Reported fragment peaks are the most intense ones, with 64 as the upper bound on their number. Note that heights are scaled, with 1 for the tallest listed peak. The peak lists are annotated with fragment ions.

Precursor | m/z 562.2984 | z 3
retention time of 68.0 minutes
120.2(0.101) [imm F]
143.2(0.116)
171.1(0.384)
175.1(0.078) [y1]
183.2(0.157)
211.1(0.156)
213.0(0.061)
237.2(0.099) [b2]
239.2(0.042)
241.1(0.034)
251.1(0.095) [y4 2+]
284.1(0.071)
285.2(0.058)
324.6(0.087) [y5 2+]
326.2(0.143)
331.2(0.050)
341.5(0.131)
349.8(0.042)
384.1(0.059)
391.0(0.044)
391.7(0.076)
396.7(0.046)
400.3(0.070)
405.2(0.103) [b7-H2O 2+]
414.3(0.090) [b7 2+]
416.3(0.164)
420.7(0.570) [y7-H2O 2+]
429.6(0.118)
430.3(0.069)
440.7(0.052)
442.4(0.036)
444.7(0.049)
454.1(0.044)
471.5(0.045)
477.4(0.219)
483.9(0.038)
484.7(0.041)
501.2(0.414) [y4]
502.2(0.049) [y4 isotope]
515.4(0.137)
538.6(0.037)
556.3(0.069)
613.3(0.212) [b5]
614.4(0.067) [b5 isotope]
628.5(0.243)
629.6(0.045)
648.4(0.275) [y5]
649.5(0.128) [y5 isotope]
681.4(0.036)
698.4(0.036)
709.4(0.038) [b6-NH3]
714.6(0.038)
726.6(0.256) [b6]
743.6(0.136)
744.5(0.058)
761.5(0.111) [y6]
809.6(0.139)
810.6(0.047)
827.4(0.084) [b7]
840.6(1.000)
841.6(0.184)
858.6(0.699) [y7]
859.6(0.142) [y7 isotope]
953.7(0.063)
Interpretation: VHFDNLTPLFPTQR [99%]
Formula: C78H117N21O21 | Share of listed intensity explained: 43% | Cleavages seen: 8 of 13 | Protein match: Transcription termination factor Rho (rho, A0A2N9AUW6) | Protein positions: 200-213 | Organism: Methylorubrum extorquens

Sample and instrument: Biological source: Methylorubrum extorquens PA1. Conditions of this sample: strain: PA1; material: bacterial cells. Digestion: trypsin. Fragmentation: HCD; instrument: Orbitrap Fusion. Fragment tolerance: 0.5 m/z.